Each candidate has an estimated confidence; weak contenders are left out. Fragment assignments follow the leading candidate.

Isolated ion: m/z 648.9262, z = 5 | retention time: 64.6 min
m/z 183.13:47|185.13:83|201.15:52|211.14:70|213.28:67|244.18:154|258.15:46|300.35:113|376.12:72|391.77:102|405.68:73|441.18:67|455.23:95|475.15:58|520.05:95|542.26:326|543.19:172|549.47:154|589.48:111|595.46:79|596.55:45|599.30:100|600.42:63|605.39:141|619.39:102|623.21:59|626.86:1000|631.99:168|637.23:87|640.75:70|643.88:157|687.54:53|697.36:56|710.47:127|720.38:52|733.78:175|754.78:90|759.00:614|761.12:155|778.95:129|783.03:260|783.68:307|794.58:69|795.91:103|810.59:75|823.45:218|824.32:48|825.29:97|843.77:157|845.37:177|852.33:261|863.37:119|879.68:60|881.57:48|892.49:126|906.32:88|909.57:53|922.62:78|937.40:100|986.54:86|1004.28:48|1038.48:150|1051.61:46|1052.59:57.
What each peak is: y2+ 244.18, b2+ 201.15, b3+ 258.15, b9+ 909.57, b2-H2O+ 183.13, b9-NH3+ 892.49, b7+ or y14++ 710.47
Ranked matches:
  AEGIPELQASEKGNPVNSTRVDTGATGSTEPK: very likely, 90%
Modifications: none; Formula: C134H222N40O53; Explained intensity: 7%; Cleavages seen: 4 of 31; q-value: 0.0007

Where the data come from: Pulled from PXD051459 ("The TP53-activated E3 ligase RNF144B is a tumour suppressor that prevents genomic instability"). The sample was sourced from Mus musculus. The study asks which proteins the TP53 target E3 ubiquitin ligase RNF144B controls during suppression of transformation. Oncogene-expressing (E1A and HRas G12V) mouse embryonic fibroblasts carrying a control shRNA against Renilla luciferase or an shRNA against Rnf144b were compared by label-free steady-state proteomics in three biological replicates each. Sample conditions: material: oncogene-expressing (E1A, HRas G12V) mouse embryonic fibroblasts; genotype: Rnf144b knockdown (shRNA); medium: DMEM with 10% FBS. Enzyme used for proteolysis: trypsin. These are HCD spectra acquired on Orbitrap Eclipse. MS2 resolution: low (0.5 m/z tolerance).